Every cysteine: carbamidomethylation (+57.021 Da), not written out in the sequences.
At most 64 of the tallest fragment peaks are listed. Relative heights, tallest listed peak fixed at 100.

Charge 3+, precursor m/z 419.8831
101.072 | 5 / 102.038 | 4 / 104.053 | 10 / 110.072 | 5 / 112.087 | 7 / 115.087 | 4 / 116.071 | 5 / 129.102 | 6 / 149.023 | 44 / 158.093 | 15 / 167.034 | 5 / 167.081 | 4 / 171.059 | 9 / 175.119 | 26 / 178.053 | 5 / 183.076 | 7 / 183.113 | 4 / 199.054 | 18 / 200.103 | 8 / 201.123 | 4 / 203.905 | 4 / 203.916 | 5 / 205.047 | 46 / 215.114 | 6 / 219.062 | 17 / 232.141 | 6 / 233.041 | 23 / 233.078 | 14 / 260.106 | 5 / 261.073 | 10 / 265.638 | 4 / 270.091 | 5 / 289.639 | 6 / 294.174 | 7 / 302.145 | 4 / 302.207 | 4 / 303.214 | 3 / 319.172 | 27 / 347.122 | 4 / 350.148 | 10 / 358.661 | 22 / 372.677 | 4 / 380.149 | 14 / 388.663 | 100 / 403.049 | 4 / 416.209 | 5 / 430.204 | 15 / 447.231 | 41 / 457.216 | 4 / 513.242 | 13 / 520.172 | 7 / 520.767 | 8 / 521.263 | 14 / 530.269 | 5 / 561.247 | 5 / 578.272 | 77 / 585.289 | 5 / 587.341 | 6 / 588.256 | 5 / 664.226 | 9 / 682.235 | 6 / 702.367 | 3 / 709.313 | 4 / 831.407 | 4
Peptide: AQQVEDFHKR [85%] / something unlisted [15%]
Modifications: none
Theoretical neutral mass: 1256.6262 Da
Error: +1.0 ppm
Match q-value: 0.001
From protein: Targeting protein for Xklp2 (TPX2, Q9ULW0)
Organism: Homo sapiens
Cleavage: one end was not made by the enzyme
Order not fixed by the main ion series: A1-Q2, Q3-V4, F7-H8
Fragment annotation: imm(Q) = 101.072 | imm(H) = 110.072 | imm(R-NH3) = 112.087 | y1-NH3 = 158.093 | y1 = 175.119 | b2-NH3 = 183.076 | b2 = 200.103 | y4²⁺ = 294.174 | y2 = 303.214 | y6²⁺ = 416.209 | y8-H2O²⁺ = 520.767 | y8-NH3²⁺ = 521.263 | y9-NH3²⁺ = 585.289 | y4 = 587.341 | y5 = 702.367 | y6 = 831.407

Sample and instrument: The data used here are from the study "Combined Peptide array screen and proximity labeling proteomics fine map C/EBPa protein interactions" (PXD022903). Organism: Homo sapiens. The digest was prepared with trypsin. Fragmented using HCD.